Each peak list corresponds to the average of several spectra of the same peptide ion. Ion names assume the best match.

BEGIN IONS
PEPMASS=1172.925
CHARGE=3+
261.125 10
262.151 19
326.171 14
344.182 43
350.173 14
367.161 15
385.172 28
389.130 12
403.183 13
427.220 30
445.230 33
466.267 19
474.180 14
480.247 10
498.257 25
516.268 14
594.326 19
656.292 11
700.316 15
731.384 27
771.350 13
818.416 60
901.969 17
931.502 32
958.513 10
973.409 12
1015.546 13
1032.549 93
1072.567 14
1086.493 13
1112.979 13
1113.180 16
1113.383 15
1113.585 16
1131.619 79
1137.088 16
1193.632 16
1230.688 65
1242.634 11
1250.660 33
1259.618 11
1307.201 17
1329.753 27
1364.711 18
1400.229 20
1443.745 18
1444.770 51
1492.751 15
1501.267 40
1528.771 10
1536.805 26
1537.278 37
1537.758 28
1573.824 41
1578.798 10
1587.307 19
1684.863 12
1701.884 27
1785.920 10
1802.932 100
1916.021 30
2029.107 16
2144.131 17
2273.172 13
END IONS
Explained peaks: y4 (466.267), y5 (594.326), y6 (731.384), y7 (818.416), y8 (931.502), y9 (1032.549), y10 (1131.619), y11 (1230.688), y12 (1329.753), y14 (1573.824), y15 (1701.884), y16 (1802.932), y16²⁺ (901.969), y17 (1916.021), y17²⁺ (958.513), y18 (2029.107), y19 (2144.131), y19²⁺ (1072.567), y20 (2273.172), y20²⁺ (1137.088), y21²⁺ (1193.632), y22²⁺ (1250.660), y23²⁺ (1307.201), y24²⁺ (1364.711), y25²⁺ (1400.229), y26²⁺ (1443.745), y27²⁺ (1501.267), y29²⁺ (1587.307), b3 (344.182), b4 (445.230), b5 (516.268), y15-NH3 (1684.863), y16-NH3 (1785.920), y27-NH3²⁺ (1492.751), y29-NH3²⁺ (1578.798), b3-H2O (326.171), b4-H2O (427.220), b5-H2O (498.257), b7-H2O (700.316), b8-H2O (771.350), int. N(+0.98)SAD (389.130), int. TQED (474.180)
Top hit: TEITAN(+0.98)SADINLEDLITQEDVVVTLSHQGYVK
Certainty: confident
Mods: deamidation on N6
Elemental formula: C152H246N38O57
Calculated monoisotopic mass: 3515.7519 Da
Intensity explained: 75%
Bonds covered: 25 of 31
Protein match: DNA gyrase subunit A (gyrA, P0AES4)
Position in protein: 519-550
Species: Escherichia coli
Order taken from the database: T1-I3, E19-D20, G29-K32

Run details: Sample origin: Escherichia coli. Fragmentation technique: HCD.